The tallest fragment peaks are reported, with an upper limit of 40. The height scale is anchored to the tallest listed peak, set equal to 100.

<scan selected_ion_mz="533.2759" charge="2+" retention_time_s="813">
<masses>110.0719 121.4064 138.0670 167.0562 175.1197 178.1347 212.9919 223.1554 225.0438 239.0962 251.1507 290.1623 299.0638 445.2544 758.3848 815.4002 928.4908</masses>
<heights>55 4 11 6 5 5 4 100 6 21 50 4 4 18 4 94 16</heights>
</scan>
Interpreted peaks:
175.1197	y1
445.2544	y4
758.3848	y7
815.4002	y8
928.4908	y9
251.1507	b2
290.1623	b3-H2O
223.1554	a2
110.0719	immonium H
Candidate: HIGPTDAAQR
Match confidence: 99%
Modifications: none
Molecular formula: C44H72N16O15
Calculated monoisotopic mass: 1064.5363 Da
Precursor error: +0.9 ppm
Bond coverage: 5 of 9
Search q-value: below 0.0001
Residues the ladder does not order: P4-D6, A7-Q9

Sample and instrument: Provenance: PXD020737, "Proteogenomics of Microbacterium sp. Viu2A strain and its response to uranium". Taxon: Microbacterium sp. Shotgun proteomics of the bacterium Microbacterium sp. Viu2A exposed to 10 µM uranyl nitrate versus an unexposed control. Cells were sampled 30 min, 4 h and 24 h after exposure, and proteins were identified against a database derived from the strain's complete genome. The sample: strain: Viu2A. Enzyme: trypsin. The data come from Q Exactive HF.